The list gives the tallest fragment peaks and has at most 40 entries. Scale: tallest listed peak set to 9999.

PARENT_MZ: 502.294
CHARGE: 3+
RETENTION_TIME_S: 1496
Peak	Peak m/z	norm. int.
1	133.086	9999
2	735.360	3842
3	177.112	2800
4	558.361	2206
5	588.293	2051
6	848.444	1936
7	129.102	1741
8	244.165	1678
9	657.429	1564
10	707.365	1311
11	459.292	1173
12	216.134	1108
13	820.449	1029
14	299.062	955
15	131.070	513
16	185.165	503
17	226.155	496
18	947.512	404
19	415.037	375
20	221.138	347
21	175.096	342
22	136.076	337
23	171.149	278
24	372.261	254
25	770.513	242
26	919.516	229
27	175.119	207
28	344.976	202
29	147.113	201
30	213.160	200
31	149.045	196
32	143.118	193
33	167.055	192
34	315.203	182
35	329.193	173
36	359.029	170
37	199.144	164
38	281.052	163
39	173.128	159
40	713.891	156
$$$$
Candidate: [Carbamidomethyl]-RVMSGFLVVSKPK
Assignment confidence: tentative
Close rivals: RVM[Carbamidomethyl]SGFLVVSKPK (doubtful)
Peak labels (best match): 129.10 y1-H2O; 147.11 y1; 226.16 y2-H2O; 244.17 y2; 315.20 int. VSK; 372.26 y3; 459.29 y4; 558.36 y5; 588.29 b5; 657.43 y6; 707.37 a6; 735.36 b6; 770.51 y7; 820.45 a7; 848.44 b7; 919.52 a8; 947.51 b8

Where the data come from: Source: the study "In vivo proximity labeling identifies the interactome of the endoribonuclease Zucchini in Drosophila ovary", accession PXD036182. The sample material stems from Drosophila melanogaster. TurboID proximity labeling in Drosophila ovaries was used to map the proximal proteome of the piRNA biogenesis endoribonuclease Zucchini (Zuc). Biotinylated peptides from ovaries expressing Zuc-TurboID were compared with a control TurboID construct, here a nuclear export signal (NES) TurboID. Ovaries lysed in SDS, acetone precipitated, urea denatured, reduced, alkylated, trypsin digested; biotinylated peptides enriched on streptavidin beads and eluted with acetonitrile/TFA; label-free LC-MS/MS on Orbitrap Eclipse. Conditions of this sample: material: ovary; genotype: transgenic Zucchini-TurboID; treatment: bait: Zucchini-TurboID; extract: streptavidin-enriched biotinylated peptides. The digesting enzyme was trypsin. Mass spectrometer: Orbitrap Eclipse. Fragmentation method: HCD.